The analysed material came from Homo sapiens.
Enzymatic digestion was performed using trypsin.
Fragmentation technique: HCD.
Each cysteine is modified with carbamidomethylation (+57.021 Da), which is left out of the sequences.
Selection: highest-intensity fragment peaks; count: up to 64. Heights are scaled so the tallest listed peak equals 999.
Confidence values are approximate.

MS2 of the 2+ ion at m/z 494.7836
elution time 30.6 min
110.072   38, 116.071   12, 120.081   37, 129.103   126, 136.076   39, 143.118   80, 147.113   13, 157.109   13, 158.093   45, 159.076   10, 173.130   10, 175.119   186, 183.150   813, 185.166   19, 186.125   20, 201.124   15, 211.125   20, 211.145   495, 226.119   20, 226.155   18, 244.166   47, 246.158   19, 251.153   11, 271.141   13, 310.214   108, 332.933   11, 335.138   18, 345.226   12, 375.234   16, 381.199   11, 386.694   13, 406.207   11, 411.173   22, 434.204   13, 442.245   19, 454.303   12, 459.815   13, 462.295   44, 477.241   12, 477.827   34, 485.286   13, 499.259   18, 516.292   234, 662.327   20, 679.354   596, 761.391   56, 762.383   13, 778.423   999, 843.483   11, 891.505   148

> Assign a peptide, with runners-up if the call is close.
PIVYGNVAR (very strong)

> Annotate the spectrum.
175.119 → y_1
246.158 → y_2
345.226 → y_3
516.292 → y_5
679.354 → y_6
778.423 → y_7
891.505 → y_8
211.145 → b_2
310.214 → b_3
157.109 → y_1-18
158.093 → y_1-17
442.245 → y_4-17
499.259 → y_5-17
662.327 → y_6-17
761.391 → y_7-17
381.199 → y_7-17^2+
183.150 → a_2
271.141 → internal GNV
335.138 → internal YGN
434.204 → internal VYGN
136.076 → imm. Y

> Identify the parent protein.
YEATS domain-containing protein 4 (YEATS4, O95619), residues 24 to 32.